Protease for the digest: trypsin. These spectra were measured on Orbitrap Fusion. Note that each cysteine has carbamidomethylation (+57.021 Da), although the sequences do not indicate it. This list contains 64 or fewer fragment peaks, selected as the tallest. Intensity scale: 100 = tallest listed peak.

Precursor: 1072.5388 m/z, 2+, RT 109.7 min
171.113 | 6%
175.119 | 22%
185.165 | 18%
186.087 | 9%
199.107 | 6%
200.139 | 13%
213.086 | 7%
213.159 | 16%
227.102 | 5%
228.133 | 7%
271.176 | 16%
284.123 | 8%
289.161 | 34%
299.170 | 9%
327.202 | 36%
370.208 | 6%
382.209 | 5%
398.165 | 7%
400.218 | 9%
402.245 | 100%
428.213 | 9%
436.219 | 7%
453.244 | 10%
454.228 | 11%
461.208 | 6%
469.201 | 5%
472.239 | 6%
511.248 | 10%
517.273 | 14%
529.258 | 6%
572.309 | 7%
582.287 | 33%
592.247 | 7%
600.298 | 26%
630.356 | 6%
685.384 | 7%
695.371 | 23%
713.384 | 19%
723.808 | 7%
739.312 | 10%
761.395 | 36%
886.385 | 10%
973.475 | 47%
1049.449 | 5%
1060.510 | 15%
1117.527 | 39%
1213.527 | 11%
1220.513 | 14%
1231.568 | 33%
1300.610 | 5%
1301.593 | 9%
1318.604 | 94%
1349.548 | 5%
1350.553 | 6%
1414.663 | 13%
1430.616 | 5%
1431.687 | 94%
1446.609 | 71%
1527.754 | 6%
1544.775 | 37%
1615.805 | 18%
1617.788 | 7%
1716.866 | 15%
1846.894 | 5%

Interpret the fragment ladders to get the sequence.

Taking the precursor at m/z 1072.5388 with its charge of 2+, we get a neutral mass of 2143.063 Da.

Beginning at water plus a proton (19.018), read the y ions from the C-terminus:
y1 175.119: +156.101 = R
y 402.245: +227.126 = maybe A + R, or L/I + N, or Q + V; order not shown
y 517.273: +115.028 = D
y 630.356: +113.083 = L/I
y 761.395: +131.039 = M
y 973.475: +212.080 = maybe D + P; order not shown
y 1060.510: +87.035 = S
y 1117.527: +57.017 = G
y 1231.568: +114.041 = N
y 1318.604: +87.036 = S
y 1431.687: +113.083 = L/I
y 1544.775: +113.088 = L/I
y 1615.805: +71.030 = A
y 1716.866: +101.061 = T
How far from the last y ion to MH+? 427.20 = an open gap

b ions, from the N-terminus, starting at a proton (1.007):
b 186.087: +185.080 = maybe A + N, or G + Q; order not shown
b 299.170: +113.083 = L/I
b 428.213: +129.043 = E
b 529.258: +101.045 = T
b 600.298: +71.040 = A
b 713.384: +113.086 = L/I

Reading, N- to C-terminus: (185.080 Da)LETALLSNGS(212.080 Da)MLD(227.126 Da)R (unresolved stretches are given as masses). L = Leu or Ile.

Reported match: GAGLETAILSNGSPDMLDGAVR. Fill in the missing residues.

185.080 = GAG (calculated 185.080)
212.080 = PD (calculated 212.080)
227.126 = GAV (calculated 227.127)
Whole peptide: calculated 2143.058 Da, measured 2143.063.

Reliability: 99%
Ions assigned: 171.113 internal GL, 175.119 y1+, 186.087 b3+, 213.086 internal PD, 228.133 internal GAV, 271.176 a4+, 299.170 b4+, 400.218 a5+, 402.245 y4+, 428.213 b5+, 511.248 b6-H2O+, 517.273 y5+, 529.258 b6+, 582.287 b7-H2O+, 600.298 b7+, 630.356 y6+, 685.384 a8+, 695.371 b8-H2O+, 713.384 b8+, 761.395 y7+, 973.475 y9+, 1060.510 y10+, 1117.527 y11+, 1231.568 y12+, 1318.604 y13+, 1414.663 y14-NH3+, 1431.687 y14+, 1527.754 y15-NH3+, 1544.775 y15+, 1615.805 y16+, 1716.866 y17+
Probably mixed in: IVNIGNQASDHTGVYTVPEGNYFFMGDNR, 3+, precursor 1072.50. Ions: 213.159 b2+, 289.161 y2+, 327.202 b3+, 461.208 y4+, 592.247 y5+, 886.385 y7+, 1049.449 y8+, 1220.513 y10+, 1349.548 y11+, 1446.609 y12+